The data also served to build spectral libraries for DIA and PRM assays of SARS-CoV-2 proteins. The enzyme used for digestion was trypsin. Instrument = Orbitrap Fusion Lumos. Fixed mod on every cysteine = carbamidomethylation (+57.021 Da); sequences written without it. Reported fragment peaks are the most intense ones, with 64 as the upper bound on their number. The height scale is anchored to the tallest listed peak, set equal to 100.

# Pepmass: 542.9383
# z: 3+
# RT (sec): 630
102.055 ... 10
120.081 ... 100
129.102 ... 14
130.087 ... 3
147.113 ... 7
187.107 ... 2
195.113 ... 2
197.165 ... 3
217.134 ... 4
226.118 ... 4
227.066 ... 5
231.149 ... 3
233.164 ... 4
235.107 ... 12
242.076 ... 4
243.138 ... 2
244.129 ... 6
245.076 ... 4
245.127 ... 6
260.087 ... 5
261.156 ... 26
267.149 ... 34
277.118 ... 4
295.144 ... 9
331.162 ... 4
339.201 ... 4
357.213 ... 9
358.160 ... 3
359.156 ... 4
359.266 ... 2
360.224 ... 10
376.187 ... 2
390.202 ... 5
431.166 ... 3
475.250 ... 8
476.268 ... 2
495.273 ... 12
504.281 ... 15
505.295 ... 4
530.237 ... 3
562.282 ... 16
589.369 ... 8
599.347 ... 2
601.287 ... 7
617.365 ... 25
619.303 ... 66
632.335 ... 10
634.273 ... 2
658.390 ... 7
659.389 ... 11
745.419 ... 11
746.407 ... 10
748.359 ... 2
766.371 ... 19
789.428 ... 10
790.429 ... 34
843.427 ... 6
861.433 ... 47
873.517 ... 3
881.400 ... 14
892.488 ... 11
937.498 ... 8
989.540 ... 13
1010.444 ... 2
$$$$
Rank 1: KVEFLEDFGSDVNK
Assignment confidence: 99%
Could also be: n/a
Modifications: none
Elemental formula: C73H111N17O25
Share of listed intensity explained: 66%
Bonds covered: 11 of 13
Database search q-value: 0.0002
Order not shown by the fragments: K1-E3
Ions assigned: 102.055: imm(E), 120.081: imm(F), 129.102: y1-H2O, 130.087: y1-NH3, 147.113: y1, 227.066: ED-H2O internal, 242.076: GSD-H2O internal, 244.129: y2-NH3, 245.076: ED internal, 260.087: GSD internal, 261.156: y2, 277.118: EF internal, 339.201: b3-H2O, 357.213: b3, 358.160: LED internal, 359.156: GSDV internal, 360.224: y3, 376.187: VEF internal, 390.202: EFL internal, 475.250: y4, 504.281: b4, 562.282: y5, 589.369: a5, 601.287: y6-H2O, 617.365: b5, 619.303: y6, 746.407: b6, 748.359: y7-H2O, 766.371: y7, 843.427: b7-H2O, 861.433: b7, 881.400: y8, 1010.444: y9